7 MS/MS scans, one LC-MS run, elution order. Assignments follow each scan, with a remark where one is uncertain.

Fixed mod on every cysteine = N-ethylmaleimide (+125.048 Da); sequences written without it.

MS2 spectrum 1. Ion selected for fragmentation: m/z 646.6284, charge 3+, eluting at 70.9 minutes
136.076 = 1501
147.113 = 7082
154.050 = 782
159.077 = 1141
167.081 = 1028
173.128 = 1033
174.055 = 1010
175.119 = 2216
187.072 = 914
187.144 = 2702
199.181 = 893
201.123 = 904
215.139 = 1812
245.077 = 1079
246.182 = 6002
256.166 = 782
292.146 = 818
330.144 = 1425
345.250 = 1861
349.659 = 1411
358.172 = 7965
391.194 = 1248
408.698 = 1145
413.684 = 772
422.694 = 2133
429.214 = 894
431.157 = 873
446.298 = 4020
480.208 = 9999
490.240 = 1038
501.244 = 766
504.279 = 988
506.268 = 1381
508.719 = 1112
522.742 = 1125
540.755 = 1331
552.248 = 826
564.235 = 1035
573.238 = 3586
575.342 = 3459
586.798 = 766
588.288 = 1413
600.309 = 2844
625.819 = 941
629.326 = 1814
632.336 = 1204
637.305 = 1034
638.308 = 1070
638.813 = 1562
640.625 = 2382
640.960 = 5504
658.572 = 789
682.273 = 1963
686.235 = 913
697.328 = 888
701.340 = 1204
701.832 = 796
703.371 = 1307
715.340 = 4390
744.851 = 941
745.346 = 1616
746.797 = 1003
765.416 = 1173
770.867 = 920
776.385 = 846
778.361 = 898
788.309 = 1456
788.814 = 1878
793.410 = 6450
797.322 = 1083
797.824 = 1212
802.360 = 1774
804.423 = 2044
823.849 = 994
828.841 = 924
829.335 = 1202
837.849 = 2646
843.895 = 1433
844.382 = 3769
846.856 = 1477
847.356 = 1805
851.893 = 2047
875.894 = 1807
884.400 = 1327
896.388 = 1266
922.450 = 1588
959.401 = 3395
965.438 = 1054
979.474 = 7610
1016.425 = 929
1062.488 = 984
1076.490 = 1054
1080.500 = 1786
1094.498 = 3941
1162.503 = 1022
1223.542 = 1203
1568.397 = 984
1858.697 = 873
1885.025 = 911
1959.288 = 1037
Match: KRAEDDEDGEW[+31.9898]ETVVK - fairly confident
Ion assignments: {"y1": 147.11, "int. GE-28": 159.08, "y3^2": 173.13, "int. GE": 187.07, "int. TV": 201.12, "y4-17^2": 215.14, "int. ED": 245.08, "y2": 246.18, "b5-17^2": 292.15, "y3": 345.25, "b6-17^2": 349.66, "b6^2": 358.17, "b7-18^2": 413.68, "b7^2": 422.69, "y4": 446.30, "b8^2": 480.21, "y8^2": 490.24, "b9^2": 508.72, "b10-18^2": 564.24, "b10^2": 573.24, "y5": 575.34, "b5": 600.31, "precursor-18^3": 640.63, "precursor-17^3": 640.96, "b11^2": 682.27, "b6-18": 697.33, "b6": 715.34, "b12^2": 746.80, "y6-17": 776.39, "b13-18^2": 788.31, "b13-17^2": 788.81, "y6": 793.41, "b13^2": 797.32, "b13^2 13C": 797.82, "b14-18^2": 837.85, "b7": 844.38, "b14^2": 846.86, "b14^2 13C": 847.36, "b15^2": 896.39, "y7": 922.45, "b8": 959.40, "y8": 979.47, "b9": 1016.43, "y9-18": 1076.49, "y9": 1094.50, "y10": 1223.54}

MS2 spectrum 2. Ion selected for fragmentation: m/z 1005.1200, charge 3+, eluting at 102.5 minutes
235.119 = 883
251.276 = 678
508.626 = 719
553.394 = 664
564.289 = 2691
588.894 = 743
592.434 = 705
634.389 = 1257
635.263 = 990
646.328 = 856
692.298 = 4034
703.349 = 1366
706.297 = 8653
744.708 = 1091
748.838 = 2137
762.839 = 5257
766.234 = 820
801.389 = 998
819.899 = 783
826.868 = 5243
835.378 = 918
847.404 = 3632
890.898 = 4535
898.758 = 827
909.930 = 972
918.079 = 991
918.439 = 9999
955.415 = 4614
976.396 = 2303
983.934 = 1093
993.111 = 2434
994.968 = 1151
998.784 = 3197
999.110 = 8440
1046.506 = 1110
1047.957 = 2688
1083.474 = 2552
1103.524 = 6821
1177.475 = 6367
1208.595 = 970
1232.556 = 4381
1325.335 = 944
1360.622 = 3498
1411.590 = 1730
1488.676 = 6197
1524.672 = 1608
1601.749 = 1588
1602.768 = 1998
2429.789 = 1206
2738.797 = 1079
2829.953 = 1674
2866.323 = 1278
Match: WREFCESNPHIQQEGGAAGSGGSAGQAR selected as M+1 - fairly confident
Ion assignments: {"int. PH": 235.12, "y7": 646.33, "y8": 703.35, "b10^2": 706.30, "b11^2": 762.84, "y18^2": 801.39, "b12^2": 826.87, "y10": 847.40, "b13^2": 890.90, "y20-17^2": 909.93, "y11": 918.44, "b14^2": 955.42, "b6": 976.40, "b15^2": 983.93, "precursor-18^3": 998.78, "precursor-17^3": 999.11, "y13": 1046.51, "b17^2": 1047.96, "b18^2": 1083.47, "y14": 1103.52, "b8": 1177.48, "y15": 1232.56, "y16": 1360.62, "b10": 1411.59, "y17": 1488.68, "b11": 1524.67, "y18": 1601.75}

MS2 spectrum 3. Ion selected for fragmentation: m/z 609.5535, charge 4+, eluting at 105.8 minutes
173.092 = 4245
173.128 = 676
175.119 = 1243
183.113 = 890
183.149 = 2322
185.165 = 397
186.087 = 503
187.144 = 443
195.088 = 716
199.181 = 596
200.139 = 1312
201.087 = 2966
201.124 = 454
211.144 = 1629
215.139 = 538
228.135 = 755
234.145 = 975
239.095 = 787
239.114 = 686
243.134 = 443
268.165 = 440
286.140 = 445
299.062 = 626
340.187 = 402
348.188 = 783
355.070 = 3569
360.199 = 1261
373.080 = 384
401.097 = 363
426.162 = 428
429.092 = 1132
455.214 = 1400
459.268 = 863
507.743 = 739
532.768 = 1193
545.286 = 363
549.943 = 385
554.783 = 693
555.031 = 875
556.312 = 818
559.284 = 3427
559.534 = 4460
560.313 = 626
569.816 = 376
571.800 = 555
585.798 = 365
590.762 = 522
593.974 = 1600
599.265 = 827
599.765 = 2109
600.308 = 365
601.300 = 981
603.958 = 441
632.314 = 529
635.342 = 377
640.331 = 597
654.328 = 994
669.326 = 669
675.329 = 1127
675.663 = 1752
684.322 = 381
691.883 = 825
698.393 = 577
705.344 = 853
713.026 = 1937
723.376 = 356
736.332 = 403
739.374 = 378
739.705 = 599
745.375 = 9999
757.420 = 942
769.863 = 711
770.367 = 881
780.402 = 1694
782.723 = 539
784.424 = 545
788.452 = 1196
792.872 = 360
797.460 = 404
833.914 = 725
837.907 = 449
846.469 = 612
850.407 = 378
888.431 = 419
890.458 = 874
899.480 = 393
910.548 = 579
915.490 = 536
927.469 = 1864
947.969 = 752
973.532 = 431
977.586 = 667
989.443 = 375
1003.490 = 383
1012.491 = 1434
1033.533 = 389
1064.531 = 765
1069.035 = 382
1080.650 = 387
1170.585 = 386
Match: AEPLEDLKEAHHHFGYTVGQR selected as M+1 - confident
Ion assignments: {"a2": 173.09, "y1": 175.12, "b2": 201.09, "int. EPL": 340.19, "y3": 360.20, "int. PLED": 455.21, "y4": 459.27, "y9^2": 532.77, "y19^4": 559.28, "y19^4 13C": 559.53, "y5": 560.31, "y15^3": 593.97, "y10^2": 601.30, "y16^3": 632.31, "y17^3": 675.33, "y17^3 13C": 675.66, "y12^2": 705.34, "y18^3": 713.03, "y6": 723.38, "y19^3": 745.38, "y13^2": 769.86, "y13^2 13C": 770.37, "y7": 780.40, "y14^2": 833.91, "y15^2": 890.46, "y8": 927.47, "y16^2": 947.97, "y17-18^2": 1003.49, "y17^2": 1012.49, "y9": 1064.53, "y18^2": 1069.04}

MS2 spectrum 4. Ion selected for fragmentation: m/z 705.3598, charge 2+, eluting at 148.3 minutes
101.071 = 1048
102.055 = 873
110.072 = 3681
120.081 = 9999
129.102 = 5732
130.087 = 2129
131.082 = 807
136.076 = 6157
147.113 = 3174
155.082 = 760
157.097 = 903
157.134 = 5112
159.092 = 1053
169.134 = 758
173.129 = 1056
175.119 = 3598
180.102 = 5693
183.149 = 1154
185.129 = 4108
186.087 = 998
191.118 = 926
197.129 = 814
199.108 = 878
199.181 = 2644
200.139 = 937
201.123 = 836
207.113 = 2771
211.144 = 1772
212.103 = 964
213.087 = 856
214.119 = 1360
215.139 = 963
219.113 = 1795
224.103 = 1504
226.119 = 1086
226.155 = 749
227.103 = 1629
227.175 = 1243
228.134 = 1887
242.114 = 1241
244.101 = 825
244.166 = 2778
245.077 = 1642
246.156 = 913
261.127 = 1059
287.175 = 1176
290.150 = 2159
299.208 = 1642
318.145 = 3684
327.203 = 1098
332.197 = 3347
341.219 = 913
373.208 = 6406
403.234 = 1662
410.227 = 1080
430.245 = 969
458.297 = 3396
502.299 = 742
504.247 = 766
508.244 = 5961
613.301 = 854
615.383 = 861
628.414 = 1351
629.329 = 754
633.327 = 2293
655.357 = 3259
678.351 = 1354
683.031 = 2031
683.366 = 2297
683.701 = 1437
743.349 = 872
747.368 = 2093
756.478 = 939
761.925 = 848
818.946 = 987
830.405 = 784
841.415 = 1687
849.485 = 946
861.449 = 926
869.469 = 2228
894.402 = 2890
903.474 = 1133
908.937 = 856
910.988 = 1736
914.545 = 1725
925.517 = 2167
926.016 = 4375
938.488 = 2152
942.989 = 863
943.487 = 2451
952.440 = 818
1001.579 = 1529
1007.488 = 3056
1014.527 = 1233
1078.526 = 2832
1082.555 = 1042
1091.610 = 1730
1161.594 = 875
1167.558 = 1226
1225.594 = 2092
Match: ALFALM[+15.9949]NPYPQ[+0.9840]K - confident
Ion assignments: {"imm F": 120.08, "y1-18": 129.10, "y1-17": 130.09, "imm Y": 136.08, "y1": 147.11, "a2": 157.13, "b2": 185.13, "b3": 332.20, "y3": 373.21, "b4": 403.23, "y8^2": 504.25, "y10^2": 613.30, "y5": 633.33, "y6": 747.37, "y7-64": 830.41, "y7": 894.40, "y8-64": 943.49, "y8": 1007.49, "y9-64": 1014.53, "y9": 1078.53, "y10-64": 1161.59, "y10": 1225.59}

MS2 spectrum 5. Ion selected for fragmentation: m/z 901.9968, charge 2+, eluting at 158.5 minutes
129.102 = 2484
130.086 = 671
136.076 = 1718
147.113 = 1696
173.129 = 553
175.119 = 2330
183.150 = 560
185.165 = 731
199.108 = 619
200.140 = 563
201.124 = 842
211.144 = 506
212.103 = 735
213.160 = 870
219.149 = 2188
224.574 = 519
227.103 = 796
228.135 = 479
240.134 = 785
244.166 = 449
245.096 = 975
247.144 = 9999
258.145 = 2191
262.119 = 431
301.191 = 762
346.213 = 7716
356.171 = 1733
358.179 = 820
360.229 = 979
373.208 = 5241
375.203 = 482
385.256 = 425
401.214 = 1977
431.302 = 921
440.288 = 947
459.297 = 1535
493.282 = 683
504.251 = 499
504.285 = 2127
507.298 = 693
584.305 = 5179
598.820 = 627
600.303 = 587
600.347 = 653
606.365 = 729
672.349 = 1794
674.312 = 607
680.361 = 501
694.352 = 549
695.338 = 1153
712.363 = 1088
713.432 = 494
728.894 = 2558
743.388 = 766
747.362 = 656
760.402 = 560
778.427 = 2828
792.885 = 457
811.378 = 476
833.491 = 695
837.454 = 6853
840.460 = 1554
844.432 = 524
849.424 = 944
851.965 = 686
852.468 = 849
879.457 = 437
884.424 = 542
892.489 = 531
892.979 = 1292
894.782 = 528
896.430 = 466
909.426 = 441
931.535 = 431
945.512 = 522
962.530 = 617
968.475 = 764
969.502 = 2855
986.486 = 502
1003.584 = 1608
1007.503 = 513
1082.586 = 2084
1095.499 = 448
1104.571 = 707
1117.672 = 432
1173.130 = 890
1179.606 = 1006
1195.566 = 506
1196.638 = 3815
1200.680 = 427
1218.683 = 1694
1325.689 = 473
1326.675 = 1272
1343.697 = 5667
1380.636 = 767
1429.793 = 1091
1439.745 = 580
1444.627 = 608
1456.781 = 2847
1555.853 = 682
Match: VFVIFNLEKQPNPEK selected as M+1 - confident
Ion assignments: {"y1-18": 129.10, "y1-17": 130.09, "y1": 147.11, "int. VI-28": 185.17, "int. PE-28": 199.11, "int. NL-28": 200.14, "int. PN": 212.10, "int. VI": 213.16, "a2": 219.15, "int. PE": 227.10, "int. NL": 228.14, "b2": 247.14, "y2-18": 258.15, "int. FN": 262.12, "b3": 346.21, "int. FVI": 360.23, "y3": 373.21, "int. IFN": 375.20, "a4": 431.30, "b4": 459.30, "int. FVIF": 507.30, "y5": 584.31, "y10^2": 598.82, "b5": 606.37, "y11^2": 672.35, "y6-18": 694.35, "y6-17": 695.34, "y6": 712.36, "y12^2": 728.89, "y13^2": 778.43, "b7": 833.49, "y7": 840.46, "y14^2": 851.97, "y14^2 13C": 852.47, "precursor-18^2": 892.49, "precursor-17^2": 892.98, "b8-17": 945.51, "b8": 962.53, "y8": 969.50, "y9": 1082.59, "y10-17": 1179.61, "y10": 1196.64, "b10-18": 1200.68, "b10": 1218.68, "y11-18": 1325.69, "y11-17": 1326.68, "y11": 1343.70, "b12": 1429.79, "y12-17": 1439.75, "y12": 1456.78, "y13": 1555.85}

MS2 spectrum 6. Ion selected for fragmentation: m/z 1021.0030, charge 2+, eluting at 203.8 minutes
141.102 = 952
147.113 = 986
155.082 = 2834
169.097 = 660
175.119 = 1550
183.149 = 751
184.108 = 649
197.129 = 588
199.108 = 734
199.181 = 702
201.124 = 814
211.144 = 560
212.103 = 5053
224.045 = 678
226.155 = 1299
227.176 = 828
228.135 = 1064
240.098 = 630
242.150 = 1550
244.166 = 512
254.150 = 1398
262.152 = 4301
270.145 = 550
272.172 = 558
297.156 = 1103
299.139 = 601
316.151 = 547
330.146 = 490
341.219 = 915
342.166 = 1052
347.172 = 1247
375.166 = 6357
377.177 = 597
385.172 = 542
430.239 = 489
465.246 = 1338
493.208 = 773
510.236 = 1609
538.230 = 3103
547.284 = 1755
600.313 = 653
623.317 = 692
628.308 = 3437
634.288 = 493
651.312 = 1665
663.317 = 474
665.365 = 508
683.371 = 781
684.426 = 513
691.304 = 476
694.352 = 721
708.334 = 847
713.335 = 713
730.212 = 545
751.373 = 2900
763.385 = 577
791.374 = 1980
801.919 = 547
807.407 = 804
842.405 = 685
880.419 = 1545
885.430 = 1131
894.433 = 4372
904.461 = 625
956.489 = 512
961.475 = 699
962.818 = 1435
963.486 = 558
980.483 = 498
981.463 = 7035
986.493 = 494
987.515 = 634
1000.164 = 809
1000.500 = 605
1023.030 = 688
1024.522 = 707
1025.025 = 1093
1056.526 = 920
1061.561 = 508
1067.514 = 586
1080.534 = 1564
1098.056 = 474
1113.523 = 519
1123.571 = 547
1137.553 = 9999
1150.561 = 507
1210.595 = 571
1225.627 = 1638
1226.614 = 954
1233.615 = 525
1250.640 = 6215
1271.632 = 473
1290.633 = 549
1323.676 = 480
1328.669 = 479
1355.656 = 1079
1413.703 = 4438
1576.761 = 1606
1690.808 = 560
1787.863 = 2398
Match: [+26.0157]-AGVPNYYLGVTEGFGLDSR - fairly confident
Ion assignments: {"b2": 155.08, "y1": 175.12, "int. PN-28": 184.11, "int. VP": 197.13, "int. VT": 201.12, "int. PN": 212.10, "a3": 226.16, "b3": 254.15, "y2": 262.15, "int. LDS": 316.15, "int. PNY": 375.17, "y3": 377.18, "b5": 465.25, "int. PNYY": 538.23, "y5": 547.28, "a6": 600.31, "b6": 628.31, "int. PNYYL": 651.31, "y6": 694.35, "int. PNYYLG": 708.33, "y7": 751.37, "b7": 791.37, "y8": 880.42, "y16-18^2": 885.43, "y16^2": 894.43, "b8": 904.46, "b9": 961.48, "y9": 981.46, "y10": 1080.53, "y11": 1137.55, "y12-17": 1233.62, "y12": 1250.64, "b12": 1290.63, "y13": 1413.70, "y14": 1576.76, "y15": 1690.81, "y16": 1787.86}

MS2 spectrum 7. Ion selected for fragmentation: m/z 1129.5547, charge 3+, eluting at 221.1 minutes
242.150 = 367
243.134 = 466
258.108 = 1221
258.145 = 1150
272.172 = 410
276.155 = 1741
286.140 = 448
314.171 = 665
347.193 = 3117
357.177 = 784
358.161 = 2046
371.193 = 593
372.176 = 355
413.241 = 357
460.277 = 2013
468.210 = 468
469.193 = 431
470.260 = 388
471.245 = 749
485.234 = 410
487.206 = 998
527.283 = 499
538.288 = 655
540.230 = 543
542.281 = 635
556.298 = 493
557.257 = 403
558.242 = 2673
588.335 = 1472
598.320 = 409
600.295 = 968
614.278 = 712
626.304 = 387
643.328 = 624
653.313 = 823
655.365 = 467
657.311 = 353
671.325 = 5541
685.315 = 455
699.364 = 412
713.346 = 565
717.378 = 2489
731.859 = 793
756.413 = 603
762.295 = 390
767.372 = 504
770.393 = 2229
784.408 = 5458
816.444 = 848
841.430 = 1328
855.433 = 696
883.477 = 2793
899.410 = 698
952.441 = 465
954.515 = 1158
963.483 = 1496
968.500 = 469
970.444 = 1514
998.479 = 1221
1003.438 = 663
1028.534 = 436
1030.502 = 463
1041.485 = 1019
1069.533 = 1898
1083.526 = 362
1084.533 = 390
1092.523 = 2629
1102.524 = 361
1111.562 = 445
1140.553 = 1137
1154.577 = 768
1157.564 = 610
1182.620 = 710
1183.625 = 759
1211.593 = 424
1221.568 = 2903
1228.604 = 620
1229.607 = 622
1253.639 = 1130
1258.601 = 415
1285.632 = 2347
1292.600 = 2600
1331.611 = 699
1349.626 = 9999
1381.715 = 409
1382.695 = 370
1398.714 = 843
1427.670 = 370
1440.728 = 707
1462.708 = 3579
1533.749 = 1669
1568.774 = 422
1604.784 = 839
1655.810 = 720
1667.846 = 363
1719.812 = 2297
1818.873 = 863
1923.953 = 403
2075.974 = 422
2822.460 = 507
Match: IDELEAIVADLQEQVDAALGAEEM[+15.9949]VEQLAEK selected as M+1 - leaning; alternatively IDELEAIVADLQ[+0.9840]EQVDAALGAEEM[+15.9949]VEQLAEK - doubtful
Either deamidation, or the instrument picked a heavier isotope.
Ion assignments (top candidate): {"int. LQ": 242.15, "int. EL": 243.13, "int. QE": 258.11, "y2-18": 258.15, "y2": 276.16, "int. VAD": 286.14, "int. LEA": 314.17, "y3": 347.19, "int. DLQ": 357.18, "b3": 358.16, "int. LQE": 371.19, "int. ELE": 372.18, "int. EAIV": 413.24, "y4": 460.28, "int. VEQL": 470.26, "b4": 471.25, "int. QEQV": 485.23, "int. DELE": 487.21, "y5": 588.34, "a6": 643.33, "b6-18": 653.31, "b6": 671.33, "y6-18": 699.36, "y6": 717.38, "y13^2": 731.86, "a7": 756.41, "y14^2": 767.37, "b7": 784.41, "y7": 816.44, "b8": 883.48, "b9": 954.52, "y8": 963.48, "b10": 1069.53, "y9": 1092.52, "y20^2": 1102.52, "y10-64": 1157.56, "b11": 1182.62, "b11 13C": 1183.63, "y10": 1221.57, "y11-64": 1228.60, "y11-64 13C": 1229.61, "y12-64": 1285.63, "y11": 1292.60, "y12-18": 1331.61, "y12": 1349.63, "y13-64": 1398.71, "y13": 1462.71, "y14": 1533.75, "y15": 1604.78, "y16-64": 1655.81, "y16": 1719.81, "y17": 1818.87, "b18": 1923.95, "y19": 2075.97}

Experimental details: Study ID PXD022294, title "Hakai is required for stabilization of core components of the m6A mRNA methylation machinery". organism=Drosophila melanogaster. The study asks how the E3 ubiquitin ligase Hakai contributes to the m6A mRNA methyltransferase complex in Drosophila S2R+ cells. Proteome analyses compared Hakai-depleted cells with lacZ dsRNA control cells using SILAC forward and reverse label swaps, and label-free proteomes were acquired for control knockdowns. The sample: strain: S2R+; material: cells; genotype: control knockdown (lacZ dsRNA). Proteolysis: trypsin. MS instrument: Q Exactive Plus | fragmentation: HCD.